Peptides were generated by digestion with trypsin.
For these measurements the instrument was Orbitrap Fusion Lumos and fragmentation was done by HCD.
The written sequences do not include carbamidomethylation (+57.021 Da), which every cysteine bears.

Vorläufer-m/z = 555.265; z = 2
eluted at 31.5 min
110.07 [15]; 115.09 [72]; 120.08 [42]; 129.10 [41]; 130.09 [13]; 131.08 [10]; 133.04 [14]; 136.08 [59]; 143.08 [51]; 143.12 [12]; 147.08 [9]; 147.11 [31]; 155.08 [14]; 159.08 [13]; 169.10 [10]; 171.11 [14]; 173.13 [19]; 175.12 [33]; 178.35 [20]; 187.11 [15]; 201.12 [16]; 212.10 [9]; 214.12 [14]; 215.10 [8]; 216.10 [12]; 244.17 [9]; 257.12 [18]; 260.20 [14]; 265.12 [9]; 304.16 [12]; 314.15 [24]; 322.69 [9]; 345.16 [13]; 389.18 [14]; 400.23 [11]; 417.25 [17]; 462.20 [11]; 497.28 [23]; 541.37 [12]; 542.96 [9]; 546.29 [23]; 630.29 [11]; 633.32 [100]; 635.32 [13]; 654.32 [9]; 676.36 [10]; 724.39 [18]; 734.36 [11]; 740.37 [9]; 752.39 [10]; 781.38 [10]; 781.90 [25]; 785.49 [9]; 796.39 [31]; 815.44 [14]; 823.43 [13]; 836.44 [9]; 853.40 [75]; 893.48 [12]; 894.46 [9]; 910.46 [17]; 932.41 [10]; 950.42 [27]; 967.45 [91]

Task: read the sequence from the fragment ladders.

The precursor ion (m/z 555.265, charge 2+) has a neutral mass of 1108.515 Da.

y series, C-terminal residue first, counted from water plus a proton (19.018):
y1 175.12: +156.10 = R
y2 304.16: +129.04 = E
y3 417.25: +113.09 = L/I
y4 546.29: +129.04 = E
y5 633.32: +87.03 = S
y6 796.39: +163.07 = Y
y7 853.40: +57.01 = G
y8 967.45: +114.05 = N
Delta mass, final y ion to intact peptide (MH+): 142.07 = tentatively A + A

b-ion ladder, read starting at the N-terminus, from a single proton (1.007):
b 143.08: +142.07 = tentatively A + A
b 257.12: +114.04 = N
b 314.15: +57.03 = G

These steps get as far as [142.07]NGYSELER, leaving the gaps open. Mass does not tell L from I, so L stands for either.

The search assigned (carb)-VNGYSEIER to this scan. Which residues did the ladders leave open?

(carb)-V weighs 142.074, for the gap of 142.07.
The peptide's calculated mass is 1108.515 Da.

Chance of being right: 0.85
What each peak is: [(633.32, "y5"), (967.45, "y8"), (853.40, "y7"), (115.09, "a1"), (136.08, "immonium Y"), (143.08, "b1"), (175.12, "y1"), (796.39, "y6"), (950.42, "y8-NH3"), (314.15, "b3"), (546.29, "y4"), (257.12, "b2"), (417.25, "y3"), (304.16, "y2")]